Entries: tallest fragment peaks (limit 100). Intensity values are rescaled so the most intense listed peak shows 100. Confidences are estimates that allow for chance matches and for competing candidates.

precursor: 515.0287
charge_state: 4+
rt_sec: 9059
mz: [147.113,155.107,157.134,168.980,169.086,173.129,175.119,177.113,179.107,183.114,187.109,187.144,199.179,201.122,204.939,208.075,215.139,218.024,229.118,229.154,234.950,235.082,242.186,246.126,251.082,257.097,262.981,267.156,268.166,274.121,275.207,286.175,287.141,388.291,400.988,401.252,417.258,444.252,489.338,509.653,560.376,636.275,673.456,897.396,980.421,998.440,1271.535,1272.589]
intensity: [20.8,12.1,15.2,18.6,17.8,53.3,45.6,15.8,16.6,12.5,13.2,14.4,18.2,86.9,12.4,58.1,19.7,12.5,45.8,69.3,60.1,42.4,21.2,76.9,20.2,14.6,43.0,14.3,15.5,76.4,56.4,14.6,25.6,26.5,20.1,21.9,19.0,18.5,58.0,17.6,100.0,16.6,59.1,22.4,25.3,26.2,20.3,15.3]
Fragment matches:
ion	m/z
y1	147.113
y2	275.207
y3	388.291
y4	489.338
y5	560.376
y6	673.456
b2	274.121
b11	1271.535
b11^2	636.275
a2	246.126
internal LAT-H2O	268.166
internal LAT	286.175
Hits: {"IC(+57.02)IESEHSVDTLLATLKK": 0.90}
Molecular formula: C89H153N23O30S; Monoisotopic mass: 2056.0874 Da; Explained intensity: 35%; Observed mass: 2056.086 Da; Order taken from the database: I1-C2, I3-T11

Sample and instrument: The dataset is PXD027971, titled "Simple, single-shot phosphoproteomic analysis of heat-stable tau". Species listed for the study: Macaca mulatta and Rattus norvegicus. Proteins were cut into peptides with trypsin. Data were collected on Q Exactive.